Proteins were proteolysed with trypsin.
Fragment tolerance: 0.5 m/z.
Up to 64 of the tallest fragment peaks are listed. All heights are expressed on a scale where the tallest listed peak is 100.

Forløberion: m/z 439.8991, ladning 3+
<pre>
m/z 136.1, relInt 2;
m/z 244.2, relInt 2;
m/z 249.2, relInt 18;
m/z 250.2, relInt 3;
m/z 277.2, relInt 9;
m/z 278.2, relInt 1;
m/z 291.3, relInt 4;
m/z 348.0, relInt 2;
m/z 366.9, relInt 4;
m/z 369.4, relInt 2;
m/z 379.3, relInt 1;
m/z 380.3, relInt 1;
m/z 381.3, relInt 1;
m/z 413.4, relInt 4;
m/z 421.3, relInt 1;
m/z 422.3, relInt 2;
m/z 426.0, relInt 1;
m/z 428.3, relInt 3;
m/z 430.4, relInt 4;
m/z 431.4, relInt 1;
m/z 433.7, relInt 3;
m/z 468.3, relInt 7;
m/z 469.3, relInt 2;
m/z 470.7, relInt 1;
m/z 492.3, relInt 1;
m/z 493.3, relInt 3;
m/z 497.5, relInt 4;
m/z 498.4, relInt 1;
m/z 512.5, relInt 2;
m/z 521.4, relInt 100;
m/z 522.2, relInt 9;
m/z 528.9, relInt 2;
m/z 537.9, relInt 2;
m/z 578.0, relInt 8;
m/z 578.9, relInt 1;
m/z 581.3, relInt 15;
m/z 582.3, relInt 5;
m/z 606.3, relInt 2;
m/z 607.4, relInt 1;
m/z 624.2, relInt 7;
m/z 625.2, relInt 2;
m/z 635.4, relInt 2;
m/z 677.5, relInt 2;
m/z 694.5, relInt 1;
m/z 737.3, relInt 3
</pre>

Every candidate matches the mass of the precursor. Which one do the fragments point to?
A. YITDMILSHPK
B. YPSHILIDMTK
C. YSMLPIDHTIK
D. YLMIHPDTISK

Choice A (YITDMILSHPK). b and y ions matched: 16 for A, 6 for B, 4 for C and 3 for D.

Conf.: confident
Annotated peaks:
- y2, 244.2
- a2, 249.2
- b2, 277.2
- y5^2, 291.3
- y7^2, 413.4
- y4, 468.3
- b4, 493.3
- y9^2, 521.4
- b9-H2O^2, 528.9
- y10^2, 578.0
- y5, 581.3
- y5 isotope, 582.3
- b5-H2O, 606.3
- b5, 624.2
- b5 isotope, 625.2
- y6, 694.5
- b6, 737.3